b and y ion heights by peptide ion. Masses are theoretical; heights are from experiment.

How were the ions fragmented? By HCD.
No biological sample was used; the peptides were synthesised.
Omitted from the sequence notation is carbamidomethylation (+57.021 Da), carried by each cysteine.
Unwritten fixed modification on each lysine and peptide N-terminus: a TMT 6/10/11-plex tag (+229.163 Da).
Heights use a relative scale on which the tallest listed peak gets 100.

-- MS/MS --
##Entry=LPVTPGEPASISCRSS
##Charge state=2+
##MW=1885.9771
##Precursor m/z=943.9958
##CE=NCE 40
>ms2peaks
343.254:100% [b1];
349.183:4% [y3];
440.307:12% [b2];
482.729:1% [y9^2];
509.214:4% [y4];
539.375:14% [b3];
596.246:6% [y5];
640.423:13% [b4];
709.330:3% [y6];
794.497:1% [b6];
796.362:4% [y7];
867.399:2% [y8];
923.540:5% [b7];
964.452:28% [y9];
1093.494:1% [y10];
1150.516:3% [y11];
1247.568:15% [y12];
1348.616:2% [y13];
1544.737:7% [y15]

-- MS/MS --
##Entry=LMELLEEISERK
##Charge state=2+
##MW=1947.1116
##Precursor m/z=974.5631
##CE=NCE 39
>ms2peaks
343.254:77% [b1];
376.276:100% [y1];
474.295:27% [b2];
495.793:6% [y6^2];
532.377:19% [y2];
603.337:58% [b3];
661.419:6% [y3];
673.398:4% [y9^2];
716.421:36% [b4];
748.451:12% [y4];
786.929:6% [b11^2];
803.440:5% [y11^2];
829.505:22% [b5];
861.536:18% [y5];
958.548:12% [b6];
990.578:17% [y6];
1087.591:15% [b7];
1119.621:7% [y7];
1200.675:6% [b8];
1232.705:16% [y8];
1345.789:8% [y9];
1474.831:4% [y10];
1605.872:8% [y11]

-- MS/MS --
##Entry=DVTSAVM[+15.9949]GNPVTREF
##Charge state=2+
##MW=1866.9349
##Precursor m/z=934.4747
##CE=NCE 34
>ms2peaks
166.086:1% [y1];
295.129:2% [y2];
345.197:100% [b1];
444.266:41% [b2];
451.230:14% [y3];
545.313:27% [b3];
552.278:9% [y4];
632.345:23% [b4];
651.346:2% [y5];
703.382:39% [b5];
748.399:19% [y6];
787.414:4% [b13^2];
802.451:33% [b6];
851.935:4% [b14^2];
862.442:4% [y7];
919.463:16% [y8];
949.486:3% [b7];
1006.508:2% [b8];
1066.499:2% [y9];
1120.551:7% [b9];
1165.567:1% [y10];
1236.604:1% [y11];
1316.672:2% [b11];
1323.636:1% [y12];
1424.684:2% [y13];
1523.752:2% [y14]

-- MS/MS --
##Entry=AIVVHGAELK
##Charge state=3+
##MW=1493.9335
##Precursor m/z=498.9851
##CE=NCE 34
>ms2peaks
301.207:5% [b1];
375.247:45% [b5^2];
376.276:32% [y1];
403.758:53% [b6^2];
414.291:18% [b2];
439.276:23% [b7^2];
442.264:36% [y6^2];
489.360:33% [y2];
491.798:2% [y7^2];
503.798:29% [b8^2];
513.360:62% [b3];
560.340:5% [b9^2];
612.428:100% [b4];
618.402:27% [y3];
689.440:21% [y4];
746.461:69% [y5];
749.487:2% [b5];
883.520:4% [y6]

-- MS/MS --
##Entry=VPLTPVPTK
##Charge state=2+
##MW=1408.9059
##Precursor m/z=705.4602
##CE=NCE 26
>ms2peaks
329.239:100% [b1];
376.276:5% [y1];
385.752:2% [y5^2];
426.291:1% [b2];
436.276:4% [y6^2];
539.375:6% [b3];
541.345:13% [y8^2];
574.376:41% [y3];
640.423:20% [b4];
673.445:2% [y4];
770.497:39% [y5];
836.544:8% [b6];
871.545:8% [y6];
984.629:2% [y7];
1034.645:1% [b8];
1081.682:80% [y8]

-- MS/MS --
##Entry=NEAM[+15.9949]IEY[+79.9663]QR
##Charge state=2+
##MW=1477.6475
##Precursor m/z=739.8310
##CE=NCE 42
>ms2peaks
175.119:100% [y1];
303.178:12% [y2];
344.213:60% [b1];
473.256:74% [b2];
544.293:68% [b3];
546.207:40% [y3];
675.250:12% [y4];
691.328:19% [b4];
788.334:16% [y5];
804.412:4% [b5];
933.455:4% [b6]

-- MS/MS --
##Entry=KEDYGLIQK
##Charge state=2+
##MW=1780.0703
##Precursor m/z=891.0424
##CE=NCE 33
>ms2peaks
376.276:60% [y1];
504.334:60% [y2];
587.428:20% [b1];
617.418:20% [y3];
831.498:100% [b3];
950.587:60% [y6]

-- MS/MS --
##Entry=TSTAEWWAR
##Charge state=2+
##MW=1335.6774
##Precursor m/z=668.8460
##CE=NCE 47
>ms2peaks
175.119:100% [y1];
246.156:19% [y2];
331.218:24% [b1];
418.250:24% [b2];
432.235:6% [y3];
519.298:48% [b3];
590.335:57% [b4];
618.315:22% [y4];
719.377:86% [b5];
818.394:7% [y6];
905.457:9% [b6]

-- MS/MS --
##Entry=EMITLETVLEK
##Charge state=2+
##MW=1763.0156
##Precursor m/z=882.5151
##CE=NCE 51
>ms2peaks
359.213:100% [b1];
376.276:14% [y1];
490.253:61% [b2];
505.318:6% [y2];
603.337:25% [b3];
618.402:4% [y3];
704.385:19% [b4];
717.471:1% [y4];
817.469:5% [b5];
946.512:5% [b6]

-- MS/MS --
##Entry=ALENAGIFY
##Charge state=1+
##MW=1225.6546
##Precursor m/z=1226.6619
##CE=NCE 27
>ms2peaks
301.207:7% [b1];
414.291:11% [b2];
543.334:24% [b3];
657.377:24% [b4];
728.414:35% [b5];
785.435:43% [b6];
898.520:100% [b7];
926.462:1% [y8];
1045.588:59% [b8]